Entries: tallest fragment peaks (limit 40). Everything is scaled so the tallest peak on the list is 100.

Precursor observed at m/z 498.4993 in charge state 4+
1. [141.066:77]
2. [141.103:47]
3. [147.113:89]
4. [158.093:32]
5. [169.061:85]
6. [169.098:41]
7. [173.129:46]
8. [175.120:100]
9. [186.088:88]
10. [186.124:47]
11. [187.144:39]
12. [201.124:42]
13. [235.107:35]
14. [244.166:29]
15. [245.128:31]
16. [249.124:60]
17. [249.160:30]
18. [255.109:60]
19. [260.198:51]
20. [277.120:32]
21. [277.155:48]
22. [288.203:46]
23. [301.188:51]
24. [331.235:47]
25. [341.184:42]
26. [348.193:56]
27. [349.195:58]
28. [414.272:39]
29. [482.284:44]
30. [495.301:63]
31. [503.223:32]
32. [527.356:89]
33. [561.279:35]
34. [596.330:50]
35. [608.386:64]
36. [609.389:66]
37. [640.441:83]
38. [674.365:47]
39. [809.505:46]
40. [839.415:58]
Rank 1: [Carbamidomethyl]-SNKFQTLFENENGHIR (prob. 0.30) / SNK[Carbamidomethyl]FQTLFENENGHIR (prob. 0.10)
Too few site-determining ions to place the modification firmly.
Observed mass: 1989.968 Da
Peak assignments (first sequence): 175.120 y(1)+ | 288.203 y(2)+ | 482.284 y(4)+ | 596.330 y(5)+ | 839.415 y(7)+ | 158.093 y(1)-NH3+

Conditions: The digesting enzyme was trypsin. Fragmented using HCD.